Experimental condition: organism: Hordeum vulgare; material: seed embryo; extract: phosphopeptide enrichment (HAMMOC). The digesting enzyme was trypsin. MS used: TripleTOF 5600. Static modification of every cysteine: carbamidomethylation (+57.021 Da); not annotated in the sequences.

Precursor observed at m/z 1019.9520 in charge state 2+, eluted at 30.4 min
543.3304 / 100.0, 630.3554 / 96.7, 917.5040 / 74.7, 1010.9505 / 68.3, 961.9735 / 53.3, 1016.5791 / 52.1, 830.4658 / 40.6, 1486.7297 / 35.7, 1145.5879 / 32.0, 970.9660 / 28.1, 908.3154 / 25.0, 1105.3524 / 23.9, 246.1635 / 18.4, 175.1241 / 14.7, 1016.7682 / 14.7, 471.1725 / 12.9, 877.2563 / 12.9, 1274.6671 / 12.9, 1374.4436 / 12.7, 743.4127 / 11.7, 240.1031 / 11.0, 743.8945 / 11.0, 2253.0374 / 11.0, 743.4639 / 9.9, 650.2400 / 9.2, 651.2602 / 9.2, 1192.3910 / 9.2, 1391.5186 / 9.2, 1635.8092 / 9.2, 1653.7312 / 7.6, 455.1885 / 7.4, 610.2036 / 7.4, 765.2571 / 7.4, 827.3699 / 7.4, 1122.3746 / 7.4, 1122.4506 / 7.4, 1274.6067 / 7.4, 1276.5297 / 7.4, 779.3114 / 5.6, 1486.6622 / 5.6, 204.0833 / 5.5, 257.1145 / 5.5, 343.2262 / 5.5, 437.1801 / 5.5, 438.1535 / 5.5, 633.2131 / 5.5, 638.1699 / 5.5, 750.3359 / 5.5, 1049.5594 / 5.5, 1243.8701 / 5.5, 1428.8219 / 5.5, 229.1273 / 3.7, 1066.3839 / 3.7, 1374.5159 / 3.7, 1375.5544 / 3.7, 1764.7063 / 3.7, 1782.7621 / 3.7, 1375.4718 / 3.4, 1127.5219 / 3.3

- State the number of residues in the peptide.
  Number of residues: 18.

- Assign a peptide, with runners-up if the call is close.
  QQES[Phospho]PDEEVSSLSPTVAR
Confidence: 99%
Other contenders: none close

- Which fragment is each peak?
  m/z 229.1273: a2
m/z 455.1885: b4-H3PO4
m/z 471.1725: PDEE internal
m/z 543.3304: y5
m/z 630.3554: y6
m/z 765.2571: b6
m/z 827.3699: y15^2+
m/z 830.4658: y8
m/z 877.2563: b7-NH3
m/z 917.5040: y9
m/z 970.9660: parent-H3PO4^2+
m/z 1010.9505: parent-H2O^2+
m/z 1016.5791: y10
m/z 1105.3524: b9-NH3
m/z 1192.3910: b10-NH3
m/z 1274.6671: y12
m/z 1391.5186: b12-H2O
m/z 1486.7297: y14
m/z 1653.7312: y15
m/z 1782.7621: y16

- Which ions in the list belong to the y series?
  y5, y6, y8, y9, y10, y12, y14, y15 and y16.

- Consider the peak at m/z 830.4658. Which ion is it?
  Peak m/z 830.4658 -> y8: the last 8 residues (SLSPTVAR), charge 1+.

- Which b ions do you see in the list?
  b6.